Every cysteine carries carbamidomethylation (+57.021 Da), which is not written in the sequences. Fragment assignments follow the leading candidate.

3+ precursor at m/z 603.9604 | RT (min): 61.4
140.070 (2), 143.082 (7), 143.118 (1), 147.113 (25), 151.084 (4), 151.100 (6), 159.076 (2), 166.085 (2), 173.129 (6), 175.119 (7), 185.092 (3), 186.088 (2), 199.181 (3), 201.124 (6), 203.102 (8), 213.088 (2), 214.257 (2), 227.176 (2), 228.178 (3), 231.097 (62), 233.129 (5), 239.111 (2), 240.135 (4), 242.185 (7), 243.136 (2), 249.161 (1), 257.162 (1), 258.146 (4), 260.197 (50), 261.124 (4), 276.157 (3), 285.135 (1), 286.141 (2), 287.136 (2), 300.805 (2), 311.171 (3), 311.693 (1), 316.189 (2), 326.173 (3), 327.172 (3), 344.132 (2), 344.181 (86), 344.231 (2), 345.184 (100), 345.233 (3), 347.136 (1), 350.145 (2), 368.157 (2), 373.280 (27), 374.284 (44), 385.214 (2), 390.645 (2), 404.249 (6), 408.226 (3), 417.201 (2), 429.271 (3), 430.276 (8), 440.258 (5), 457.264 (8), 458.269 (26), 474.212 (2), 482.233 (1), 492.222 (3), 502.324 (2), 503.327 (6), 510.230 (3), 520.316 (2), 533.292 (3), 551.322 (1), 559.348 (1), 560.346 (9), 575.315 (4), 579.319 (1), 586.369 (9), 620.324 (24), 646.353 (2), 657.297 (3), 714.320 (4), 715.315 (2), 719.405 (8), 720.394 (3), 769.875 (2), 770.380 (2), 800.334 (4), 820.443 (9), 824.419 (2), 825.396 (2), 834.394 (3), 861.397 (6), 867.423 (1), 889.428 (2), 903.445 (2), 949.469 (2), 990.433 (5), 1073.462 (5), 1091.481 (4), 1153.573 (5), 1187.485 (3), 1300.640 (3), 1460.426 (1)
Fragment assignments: y1 +K = 147.11, y2 +E = 276.16, y3 +K = 404.25, y4 +E = 533.29, y5 +S = 620.32, y7 +TV = 820.44, y10 +GFE = 1153.57, y11 +F = 1300.64, y13++ +TH = 769.88, y14++ +E = 834.39, b2 +AA = 143.08, b5 +ETH = 510.23, b6 +F = 657.30, b7 +G = 714.32, b8 +F = 861.40, b9 +E = 990.43, b10 +T = 1091.48, y2-H2O = 258.15, y14-H2O++ = 825.40, b5-H2O = 492.22, b10-H2O = 1073.46, a5 = 482.23, y13++ isotope = 770.38
Sequence: AAETHFGFETVSEKEK [99%]
Chemical formula: C80H120N20O28
Mass error: +0.7 ppm
Explained intensity: 17%
Bonds covered: 13 of 15
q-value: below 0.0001
Measured neutral mass: 1808.859 Da
Order taken from the database: T4-H5

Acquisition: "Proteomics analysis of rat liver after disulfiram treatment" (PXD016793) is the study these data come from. Source species: Rattus norvegicus. The sample: strain: Sprague-Dawley; material: liver; treatment: disulfiram; dose: 100 mg/kg body weight; medium: standard diet; time: 12 weeks. Digestion: trypsin. The mass spectrometer used was Q Exactive, with HCD as the fragmentation method.